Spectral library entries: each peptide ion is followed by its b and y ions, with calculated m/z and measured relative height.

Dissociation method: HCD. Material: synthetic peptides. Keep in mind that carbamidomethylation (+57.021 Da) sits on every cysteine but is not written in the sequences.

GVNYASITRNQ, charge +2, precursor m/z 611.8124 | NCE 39
136.074   29 imm(Y)
147.076   8 y1
157.097   51 b2
261.119   14 y2
271.140   62 b3
417.220   17 y3
434.203   5 b4
505.241   1 b5
518.268   42 y4
631.352   26 y5
718.384   100 y6
789.421   95 y7
806.404   3 b8
952.485   24 y8
1066.528   13 y9

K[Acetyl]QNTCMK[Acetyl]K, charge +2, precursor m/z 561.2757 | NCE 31
147.113   22 y1
299.171   48 b2
317.218   34 y2
413.214   10 b3
448.259   15 y3
476.223   2 y7^2
514.262   5 b4
608.289   20 y4
674.293   3 b5
709.337   26 y5
823.380   100 y6
951.439   20 y7
975.439   2 b7

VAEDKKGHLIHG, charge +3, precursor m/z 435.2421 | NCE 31
171.113   23 b2
213.098   73 y2
288.666   2 y5^2
317.177   3 y6^2
326.182   11 y3
439.266   7 y4
445.272   22 y8^2
502.785   24 y9^2
567.307   39 y10^2
576.325   4 y5
602.825   100 y11^2
633.347   19 y6
761.442   12 y7

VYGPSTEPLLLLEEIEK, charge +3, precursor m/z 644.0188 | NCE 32
147.113   12 y1
263.139   12 b2
276.155   19 y2
320.160   2 b3
380.708   4 y6^2
389.239   17 y3
437.250   2 y7^2
518.282   20 y4
598.860   5 y10^2
605.293   3 b6
647.325   60 y5
734.336   17 b7
760.409   100 y6
831.388   4 b8
873.493   73 y7
944.472   33 b9
986.577   30 y8
1057.556   26 b10
1099.661   4 y9
1170.641   6 b11
1196.714   10 y10

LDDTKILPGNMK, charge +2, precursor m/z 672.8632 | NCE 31
147.113   17 y1
229.118   13 b2
278.153   9 y2
344.145   15 b3
392.196   4 y3
445.193   15 b4
449.218   4 y4
450.770   4 y8^2
501.294   4 y9^2
546.270   100 y5
558.808   16 y10^2
573.288   13 b5
616.321   19 y11^2
659.354   47 y6
686.372   24 b6
772.439   39 y7
799.456   19 b7
900.534   17 y8
1001.581   4 y9
1067.573   11 b10
1116.608   11 y10

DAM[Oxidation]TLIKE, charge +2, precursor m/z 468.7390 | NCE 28
148.060   28 y1
187.071   29 b2
276.155   100 y2
334.107   25 b3
375.707   19 y6^2
389.239   33 y3
411.225   6 y7^2
435.154   16 b4
502.324   18 y4
548.238   20 b5
603.371   56 y5
661.323   7 b6
750.407   38 y6
821.444   1 y7

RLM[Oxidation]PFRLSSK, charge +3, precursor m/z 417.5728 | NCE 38
147.113   78 y1
209.118   29 b3^2
234.145   31 y2
270.192   100 b2
321.177   18 y3
369.219   11 y6^2
409.229   33 b6^2
417.228   69 b3
417.745   20 y7^2
434.261   22 y4
509.287   22 b8^2
590.362   16 y5
737.430   44 y6
817.450   16 b6
834.483   27 y7

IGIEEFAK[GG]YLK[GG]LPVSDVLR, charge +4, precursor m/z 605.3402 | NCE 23
171.113   12 b2
175.119   2 y1
284.197   4 b3
288.203   6 y2
295.169   10 y5^2
387.271   9 y3
393.229   66 y7^2
413.239   6 b4
449.771   10 y8^2
472.945   2 y11^3
501.766   14 b8^2
502.298   15 y4
507.608   1 b11^3
542.282   11 b5
545.303   14 b12^3
553.658   11 y12^3
570.840   38 y9^2
577.337   16 y13^3
577.654   10 b13^3
583.298   10 b9^2
589.330   100 y5
610.677   27 b14^3
626.360   12 y14^3
627.382   33 y10^2
639.688   6 b15^3
639.840   15 b10^2
669.374   4 y15^3
678.030   2 b16^3
688.399   15 y6
689.350   15 b6
708.914   47 y11^2
711.053   3 b17^3
712.388   13 y16^3
750.083   23 y17^3
760.388   16 b7
760.909   30 b11^2
769.090   47 y18^3
785.452   92 y7
817.451   31 b12^2
829.983   8 y12^2
865.502   6 y13^2
865.977   4 b13^2
898.536   10 y8
915.512   7 b14^2
939.036   3 y14^2
1002.525   6 b8
1003.557   6 y15^2
1016.541   2 b16^2
1068.078   2 y16^2
1165.589   7 b9

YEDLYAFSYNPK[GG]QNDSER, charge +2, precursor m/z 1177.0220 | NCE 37
175.119   18 y1
293.113   29 b2
304.162   2 y2
391.194   53 y3
408.140   100 b3
506.221   8 y4
521.224   10 b4
620.263   12 y5
684.288   3 b5
748.322   14 y6
755.325   2 b6
973.456   4 y15^2
990.460   6 y7
1087.513   72 y8
1201.556   27 y9
1364.619   24 y10
1451.651   40 y11
1598.719   24 y12
1669.756   21 y13
1832.820   6 y14